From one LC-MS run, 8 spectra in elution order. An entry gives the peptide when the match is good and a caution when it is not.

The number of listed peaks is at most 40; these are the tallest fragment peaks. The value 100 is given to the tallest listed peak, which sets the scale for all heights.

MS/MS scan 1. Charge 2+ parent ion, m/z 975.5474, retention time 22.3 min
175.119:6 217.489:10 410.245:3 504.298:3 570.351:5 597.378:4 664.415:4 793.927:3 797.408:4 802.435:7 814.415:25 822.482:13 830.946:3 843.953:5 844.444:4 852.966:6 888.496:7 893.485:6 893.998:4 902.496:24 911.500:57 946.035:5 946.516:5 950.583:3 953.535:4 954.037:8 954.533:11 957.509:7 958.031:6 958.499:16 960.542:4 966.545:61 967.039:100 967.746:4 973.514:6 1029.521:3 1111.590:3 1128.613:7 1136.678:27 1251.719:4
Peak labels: 570.351 b5 | 597.378 y5 | 793.927 b15-NH3²⁺ | 802.435 b15²⁺ | 814.415 b7 | 822.482 y8 | 843.953 b16-H2O²⁺ | 844.444 b16-NH3²⁺ | 852.966 b16²⁺ | 888.496 y17-H2O²⁺ | 893.485 b17-H2O²⁺ | 893.998 b17-NH3²⁺ | 902.496 b17²⁺ | 950.583 y9 | 966.545 precursor-H2O²⁺ | 967.039 precursor-NH3²⁺ | 1111.590 b10-NH3 | 1128.613 b10 | 1136.678 y11 | 1251.719 y12
Likeliest peptide: RAVSREDSVKPGAHLTVK - 99%
Mods: none; Formula: C83H144N28O26; Observed mass: 1949.080 Da; Residues whose order the peaks leave open: R1-R5, S8-V9, P11-A13, H14-L15

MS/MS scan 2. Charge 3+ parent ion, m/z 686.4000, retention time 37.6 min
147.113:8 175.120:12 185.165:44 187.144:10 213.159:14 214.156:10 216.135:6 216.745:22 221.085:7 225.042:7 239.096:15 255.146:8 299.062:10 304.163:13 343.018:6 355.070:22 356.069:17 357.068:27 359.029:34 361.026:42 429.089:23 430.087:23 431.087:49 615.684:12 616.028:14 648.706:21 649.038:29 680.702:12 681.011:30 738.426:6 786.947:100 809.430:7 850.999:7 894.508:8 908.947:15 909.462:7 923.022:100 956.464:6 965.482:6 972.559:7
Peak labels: 175.120 y1 | 185.165 a2 | 213.159 b2 | 304.163 y2 | 615.684 y16³⁺ | 648.706 y17³⁺ | 649.038 y17³⁺ 13C | 738.426 y12²⁺ | 786.947 y13²⁺ | 850.999 y14²⁺ | 894.508 y15²⁺ | 923.022 y16²⁺ | 972.559 y17²⁺
Likeliest peptide: IVGSKPLYVALAQRKEER - 90%
Mods: none; Formula: C92H157N27O26; Observed mass: 2056.178 Da; Residues whose order the peaks leave open: L7-E16

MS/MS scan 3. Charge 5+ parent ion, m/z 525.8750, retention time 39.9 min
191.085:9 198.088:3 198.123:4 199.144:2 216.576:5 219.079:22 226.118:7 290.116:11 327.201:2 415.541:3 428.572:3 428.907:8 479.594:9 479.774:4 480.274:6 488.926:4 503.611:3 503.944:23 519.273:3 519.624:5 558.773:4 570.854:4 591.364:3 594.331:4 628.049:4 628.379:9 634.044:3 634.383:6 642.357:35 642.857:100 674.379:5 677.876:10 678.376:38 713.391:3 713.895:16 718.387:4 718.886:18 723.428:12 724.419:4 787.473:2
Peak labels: 415.541 b10³⁺ | 503.944 y13³⁺ | 558.773 b9²⁺
Likeliest peptide: RMVRHPDSHQLFIGNLPHEVDK - 60%; or something else - 40%
Observed mass: 2624.339 Da

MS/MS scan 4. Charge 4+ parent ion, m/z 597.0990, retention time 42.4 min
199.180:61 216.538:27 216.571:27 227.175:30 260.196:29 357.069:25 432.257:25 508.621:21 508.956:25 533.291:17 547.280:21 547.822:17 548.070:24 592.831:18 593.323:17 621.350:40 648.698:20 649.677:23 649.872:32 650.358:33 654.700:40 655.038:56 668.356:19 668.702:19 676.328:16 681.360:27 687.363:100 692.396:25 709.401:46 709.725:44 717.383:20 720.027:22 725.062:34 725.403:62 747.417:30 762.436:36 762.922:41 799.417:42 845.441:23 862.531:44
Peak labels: 260.196 y2 | 508.621 y13³⁺ | 508.956 y13³⁺ 13C | 592.831 precursor-NH3⁴⁺ | 621.350 b5 | 649.872 y11²⁺ | 709.401 b18³⁺ | 762.436 y13²⁺ | 845.441 y7 | 862.531 b7
Likeliest peptide: VLHRDLKPQNLLINERGELK - 90%
Mods: none; Formula: C105H181N33O30; Observed mass: 2384.367 Da; Residues whose order the peaks leave open: V1-D5, L6-K7, P8-Q9, N10-I13, N14-E18, L19-K20

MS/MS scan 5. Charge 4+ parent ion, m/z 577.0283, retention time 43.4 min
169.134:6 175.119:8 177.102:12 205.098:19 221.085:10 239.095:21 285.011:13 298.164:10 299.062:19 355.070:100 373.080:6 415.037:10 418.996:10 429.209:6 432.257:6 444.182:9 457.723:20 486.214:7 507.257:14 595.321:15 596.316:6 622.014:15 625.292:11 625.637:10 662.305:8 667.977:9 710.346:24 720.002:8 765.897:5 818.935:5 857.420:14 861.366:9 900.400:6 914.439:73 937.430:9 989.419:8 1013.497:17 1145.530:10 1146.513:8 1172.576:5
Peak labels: 175.119 y1 | 177.102 a2 | 205.098 b2 | 298.164 y4²⁺ | 429.209 y6²⁺ | 432.257 y3 | 457.723 y7²⁺ | 507.257 y8²⁺ | 595.321 y4 | 625.292 y16³⁺ | 667.977 b18³⁺ | 710.346 y5 | 720.002 y19³⁺ | 857.420 y6 | 914.439 y7 | 937.430 b17²⁺ | 1013.497 y8
Likeliest peptide: FGVQSERQDSSAVGFDYKER - 99%
Mods: none; Formula: C99H149N29O35; Observed mass: 2304.084 Da; Residues whose order the peaks leave open: V3-Q4, S5-A12

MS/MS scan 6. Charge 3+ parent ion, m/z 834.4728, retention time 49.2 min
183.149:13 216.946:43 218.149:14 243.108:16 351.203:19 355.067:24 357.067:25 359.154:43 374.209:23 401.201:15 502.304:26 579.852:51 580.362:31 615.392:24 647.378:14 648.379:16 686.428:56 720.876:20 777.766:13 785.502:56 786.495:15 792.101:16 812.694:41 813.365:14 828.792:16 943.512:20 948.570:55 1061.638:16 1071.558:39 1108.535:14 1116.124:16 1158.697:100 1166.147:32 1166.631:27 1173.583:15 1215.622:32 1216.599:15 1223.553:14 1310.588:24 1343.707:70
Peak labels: 374.209 int(PLY) | 401.201 b4 | 502.304 y4 | 579.852 y10²⁺ | 615.392 y5 | 686.428 y6 | 720.876 b14²⁺ | 777.766 y21³⁺ | 785.502 y7 | 828.792 precursor-NH3³⁺ | 1061.638 y9 | 1071.558 b10 | 1158.697 y10 | 1166.147 y21²⁺ | 1215.622 b12 | 1343.707 b13
Likeliest peptide: AVTEMNGRIVGSKPLYVALAQRK - 99%
Mods: none; Formula: C110H189N33O31S; Observed mass: 2500.397 Da; Residues whose order the peaks leave open: A1-V2, T3-E4, M5-V10, G11-S12, L15-Y16, A20-K23

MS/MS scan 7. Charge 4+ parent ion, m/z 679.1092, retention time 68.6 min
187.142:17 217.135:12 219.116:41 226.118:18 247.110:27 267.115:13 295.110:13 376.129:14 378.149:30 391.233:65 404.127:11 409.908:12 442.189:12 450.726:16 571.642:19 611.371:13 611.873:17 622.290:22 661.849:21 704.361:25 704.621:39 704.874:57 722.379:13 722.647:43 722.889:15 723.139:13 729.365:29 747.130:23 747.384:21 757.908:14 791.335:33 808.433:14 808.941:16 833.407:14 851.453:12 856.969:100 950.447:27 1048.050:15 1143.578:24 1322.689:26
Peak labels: 219.116 a2 | 247.110 b2 | 378.149 b3 | 391.233 y3 | 442.189 int(PTGAD) | 571.642 y16³⁺ | 757.908 y14²⁺ | 791.335 b7 | 808.433 y15²⁺ | 808.941 y15²⁺ 13C | 856.969 y16²⁺ | 1048.050 y20²⁺
Likeliest peptide: M(ox)VMIQDGPLPTGADKPLRITGDPFK - 80%; or MVM(ox)IQDGPLPTGADKPLRITGDPFK - 10%
Observed mass: 2712.408 Da

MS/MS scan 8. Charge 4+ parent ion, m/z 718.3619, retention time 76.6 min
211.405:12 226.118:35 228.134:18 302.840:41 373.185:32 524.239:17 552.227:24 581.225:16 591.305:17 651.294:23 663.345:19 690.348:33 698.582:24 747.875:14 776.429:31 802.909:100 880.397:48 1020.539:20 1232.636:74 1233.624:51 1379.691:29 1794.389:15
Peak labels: 226.118 int(PQ) | 373.185 int(PQF) | 552.227 b5 | 651.294 b6 | 663.345 y6 | 690.348 y12²⁺ | 776.429 y7 | 802.909 y14²⁺ | 880.397 b8 | 1020.539 y9 | 1232.636 y11 | 1379.691 y12
Likeliest peptide: GHNGWVTQIATTPQFPDMILSASRDK - 90%
Mods: none; Formula: C126H196N36O39S; Observed mass: 2869.418 Da; Residues whose order the peaks leave open: G1-W5, T7-Q8, I9-T12, P13-Q14, P16-D17, M18-I19, S21-K26

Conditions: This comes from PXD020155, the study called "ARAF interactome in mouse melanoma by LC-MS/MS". In terms of species, the sample is from Mus musculus. Experimental condition: strain: NRAS-mutated mouse melanoma cells; material: cultured melanoma cells; medium: HAM F-12 with 10% fetal bovine serum; extract: anti-ARAF immunoprecipitation, on-bead tryptic digest. The proteins underwent trypsin digestion. For these measurements the instrument was Q Exactive HF-X and fragmentation was done by HCD.